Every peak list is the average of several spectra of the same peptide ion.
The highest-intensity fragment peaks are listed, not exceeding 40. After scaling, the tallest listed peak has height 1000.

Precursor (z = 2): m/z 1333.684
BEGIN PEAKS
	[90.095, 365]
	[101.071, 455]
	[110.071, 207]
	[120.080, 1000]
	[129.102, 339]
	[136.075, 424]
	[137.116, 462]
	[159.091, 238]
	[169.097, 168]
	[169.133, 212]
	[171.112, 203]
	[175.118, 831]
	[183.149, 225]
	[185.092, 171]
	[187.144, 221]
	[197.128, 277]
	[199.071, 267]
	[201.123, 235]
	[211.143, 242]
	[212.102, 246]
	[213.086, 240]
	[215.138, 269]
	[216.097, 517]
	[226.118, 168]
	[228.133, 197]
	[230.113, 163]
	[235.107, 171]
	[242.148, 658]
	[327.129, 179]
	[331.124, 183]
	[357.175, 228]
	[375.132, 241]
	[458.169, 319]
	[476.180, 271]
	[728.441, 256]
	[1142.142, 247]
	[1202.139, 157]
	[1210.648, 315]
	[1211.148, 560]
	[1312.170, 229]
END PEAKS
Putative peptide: MN(+0.98)QTLLSSFGTPFERVENALAALR - 60%
Annotated peaks:
BEGIN PEAKS
	[90.095, 365] unknown
	[101.071, 455] immonium Q
	[110.071, 207] unknown
	[120.080, 1000] immonium F
	[129.102, 339] unknown
	[136.075, 424] unknown
	[137.116, 462] unknown
	[159.091, 238] unknown
	[169.097, 168] unknown
	[169.133, 212] unknown
	[171.112, 203] unknown
	[175.118, 831] y1
	[183.149, 225] unknown
	[185.092, 171] unknown
	[187.144, 221] unknown
	[197.128, 277] unknown
	[199.071, 267] unknown
	[201.123, 235] unknown
	[211.143, 242] unknown
	[212.102, 246] unknown
	[213.086, 240] unknown
	[215.138, 269] unknown
	[216.097, 517] unknown
	[226.118, 168] unknown
	[228.133, 197] unknown
	[230.113, 163] unknown
	[235.107, 171] unknown
	[242.148, 658] unknown
	[327.129, 179] unknown
	[331.124, 183] unknown
	[357.175, 228] unknown
	[375.132, 241] b3
	[458.169, 319] b4-H2O
	[476.180, 271] b4
	[728.441, 256] y7
	[1142.142, 247] unknown
	[1202.139, 157] y22-NH3²⁺
	[1210.648, 315] y22²⁺
	[1211.148, 560] y22²⁺ M+1
	[1312.170, 229] unknown
END PEAKS

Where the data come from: Sample: Escherichia coli. MS2 fragmentation method: HCD.